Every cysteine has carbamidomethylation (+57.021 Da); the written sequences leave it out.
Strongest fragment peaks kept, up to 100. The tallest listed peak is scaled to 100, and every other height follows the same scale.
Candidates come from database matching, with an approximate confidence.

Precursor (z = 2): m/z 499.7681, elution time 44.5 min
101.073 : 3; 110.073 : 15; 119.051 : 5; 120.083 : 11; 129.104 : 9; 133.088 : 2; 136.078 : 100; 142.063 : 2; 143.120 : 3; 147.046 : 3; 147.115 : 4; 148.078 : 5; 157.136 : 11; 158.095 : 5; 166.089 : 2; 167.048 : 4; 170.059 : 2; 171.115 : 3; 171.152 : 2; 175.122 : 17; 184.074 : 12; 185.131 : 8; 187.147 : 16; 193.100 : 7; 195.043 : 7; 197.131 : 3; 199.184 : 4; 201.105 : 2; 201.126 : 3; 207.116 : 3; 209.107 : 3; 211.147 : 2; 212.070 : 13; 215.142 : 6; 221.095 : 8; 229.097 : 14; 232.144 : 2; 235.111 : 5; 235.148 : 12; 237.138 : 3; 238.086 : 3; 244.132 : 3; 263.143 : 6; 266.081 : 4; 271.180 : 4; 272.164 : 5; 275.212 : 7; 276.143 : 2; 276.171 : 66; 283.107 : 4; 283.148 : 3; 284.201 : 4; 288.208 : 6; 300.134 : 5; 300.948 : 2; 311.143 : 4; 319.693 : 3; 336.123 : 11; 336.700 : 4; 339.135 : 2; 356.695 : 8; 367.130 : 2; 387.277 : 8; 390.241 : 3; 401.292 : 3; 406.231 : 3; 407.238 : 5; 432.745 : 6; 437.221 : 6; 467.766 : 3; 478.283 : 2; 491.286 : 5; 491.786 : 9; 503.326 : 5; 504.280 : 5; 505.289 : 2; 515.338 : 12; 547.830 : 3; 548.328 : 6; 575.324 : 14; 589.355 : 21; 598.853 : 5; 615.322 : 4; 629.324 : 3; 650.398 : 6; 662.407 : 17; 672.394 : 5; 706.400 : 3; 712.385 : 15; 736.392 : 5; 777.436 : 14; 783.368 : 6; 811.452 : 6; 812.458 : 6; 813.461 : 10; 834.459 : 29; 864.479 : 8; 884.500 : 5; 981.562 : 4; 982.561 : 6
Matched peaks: 175.122 = y1 +R, 288.208 = y2 +L, 387.277 = y3 +V, 515.338 = y4 +Q, 662.407 = y5 +F, 777.436 = y6 +D, 834.459 = y7 +G, 221.095 = b2 +YG, 336.123 = b3 +D, 158.095 = y1-NH3, 271.180 = y2-NH3, 193.100 = a2, 101.073 = imm Q, 120.083 = imm F, 136.078 = imm Y
Assignment: YGDFQVLR selected as M+1 (90%); or YVM[Oxidation]PLFGR (5%)
Modifications: none | Explained intensity: 32% | Backbone bonds with an ion: 7 of 7 | Residues the ladder does not order: none
Another precursor seems to contribute: NNATLGLVHAIDTR, charge 3, m/z 498.95; its peaks: 229.097 = b2, 276.171 = y2, 300.134 = b3, 575.324 = y5, 712.385 = y6, 811.452 = y7, 981.562 = y9

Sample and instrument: Sample conditions: material: bacterial cells; medium: meat simulation medium; time: exponential growth phase. Digestion enzyme: trypsin. Instrument: Q Exactive HF-X; fragmentation: HCD.